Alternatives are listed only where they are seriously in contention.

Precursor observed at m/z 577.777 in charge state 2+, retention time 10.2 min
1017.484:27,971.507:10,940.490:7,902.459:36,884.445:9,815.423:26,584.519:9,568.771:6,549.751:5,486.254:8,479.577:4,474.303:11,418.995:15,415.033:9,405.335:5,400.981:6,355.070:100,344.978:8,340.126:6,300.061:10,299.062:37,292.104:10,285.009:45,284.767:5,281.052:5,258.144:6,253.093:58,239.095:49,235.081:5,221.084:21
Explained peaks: 474.30 = y3; 815.42 = y6; 902.46 = y7; 1017.48 = y8; 253.09 = b2; 340.13 = b3; 884.45 = y7-H2O; 235.08 = b2-H2O; 568.77 = p-H2O 2+
Leading candidate: HDSPEDVK(lac)R, probability 0.75
Precursor neutral mass: 1153.539 Da

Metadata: The analysed material came from Homo sapiens. The sample: strain: HepG2; material: cells; health: hepatoblastoma; genotype: SIRT1 knockout; extract: lysine lactylation peptide enrichment (pan anti-Kla). Protein digestion was performed with trypsin. Recorded with HCD fragmentation (instrument: Q Exactive HF).